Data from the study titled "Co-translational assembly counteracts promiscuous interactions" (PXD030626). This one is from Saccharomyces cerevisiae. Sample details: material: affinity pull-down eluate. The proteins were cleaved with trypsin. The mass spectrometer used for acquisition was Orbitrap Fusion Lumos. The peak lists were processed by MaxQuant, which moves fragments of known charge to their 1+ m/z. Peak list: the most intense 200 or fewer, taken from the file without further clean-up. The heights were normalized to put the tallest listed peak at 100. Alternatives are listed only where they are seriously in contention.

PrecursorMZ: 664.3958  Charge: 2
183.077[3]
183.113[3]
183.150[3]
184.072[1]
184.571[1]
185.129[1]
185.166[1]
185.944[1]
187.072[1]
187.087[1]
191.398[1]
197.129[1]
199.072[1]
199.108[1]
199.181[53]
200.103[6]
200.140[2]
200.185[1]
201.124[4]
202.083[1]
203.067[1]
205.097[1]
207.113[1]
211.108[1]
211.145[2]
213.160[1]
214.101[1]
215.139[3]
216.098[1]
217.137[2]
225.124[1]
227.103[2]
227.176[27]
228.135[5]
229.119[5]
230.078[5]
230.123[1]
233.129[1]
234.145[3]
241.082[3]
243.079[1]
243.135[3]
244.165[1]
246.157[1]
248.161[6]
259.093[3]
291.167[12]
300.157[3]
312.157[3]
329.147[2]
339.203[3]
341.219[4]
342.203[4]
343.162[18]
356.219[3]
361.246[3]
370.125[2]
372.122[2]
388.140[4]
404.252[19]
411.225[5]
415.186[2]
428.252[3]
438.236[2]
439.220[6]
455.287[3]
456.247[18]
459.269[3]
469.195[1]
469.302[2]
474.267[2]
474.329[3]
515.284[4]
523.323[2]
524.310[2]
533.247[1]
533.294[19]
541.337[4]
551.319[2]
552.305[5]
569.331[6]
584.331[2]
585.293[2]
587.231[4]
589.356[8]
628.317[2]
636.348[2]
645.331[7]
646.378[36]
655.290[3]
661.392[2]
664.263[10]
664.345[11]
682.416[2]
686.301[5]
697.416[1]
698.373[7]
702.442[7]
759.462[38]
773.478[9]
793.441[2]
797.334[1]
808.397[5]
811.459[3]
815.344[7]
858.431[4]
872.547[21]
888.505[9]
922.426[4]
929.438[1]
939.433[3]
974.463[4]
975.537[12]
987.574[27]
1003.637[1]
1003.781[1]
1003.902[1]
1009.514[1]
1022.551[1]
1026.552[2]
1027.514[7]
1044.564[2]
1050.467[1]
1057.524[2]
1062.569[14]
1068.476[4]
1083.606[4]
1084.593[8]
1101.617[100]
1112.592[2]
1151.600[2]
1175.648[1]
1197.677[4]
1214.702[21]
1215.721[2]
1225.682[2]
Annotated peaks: 234.145 -> y2 | 291.167 -> y3 | 404.252 -> y4 | 533.294 -> y5 | 646.378 -> y6 | 759.462 -> y7 | 872.547 -> y8 | 987.574 -> y9 | 1101.617 -> y10 | 1214.702 -> y11 | 227.176 -> b2 | 341.219 -> b3 | 456.247 -> b4 | 569.331 -> b5 | 682.416 -> b6 | 515.284 -> y5-H2O | 1083.606 -> y10-H2O | 1084.593 -> y10-NH3 | 1197.677 -> y11-NH3 | 438.236 -> b4-H2O | 439.220 -> b4-NH3 | 552.305 -> b5-NH3 | 199.181 -> a2 | 428.252 -> a4 | 541.337 -> a5 | 200.140 -> int. LN-CO | 201.124 -> int. DL-CO | 202.083 -> int. ND-CO | 215.139 -> int. LE-CO | 225.124 -> int. LE-H2O | 228.135 -> int. LN | 229.119 -> int. DL | 230.078 -> int. ND | 243.135 -> int. LE | 300.157 -> int. EIG | 342.203 -> int. DLL | 343.162 -> int. LND | 356.219 -> int. LLE | 455.287 -> int. DLLL | 469.302 -> int. LLLE | 200.185 -> a2 isotope | 230.123 -> int. DL isotope
Peptide matches:
  ILNDLLLEIGSK [very strong, 99%]
Modified residues: none
Elemental formula: C60H106N14O19
Precursor mass error: +0.9 ppm
Explained intensity: 64%
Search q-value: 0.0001
Taxon: Saccharomyces cerevisiae
Neutral mass: 1326.777 Da
Order taken from the database: S11-K12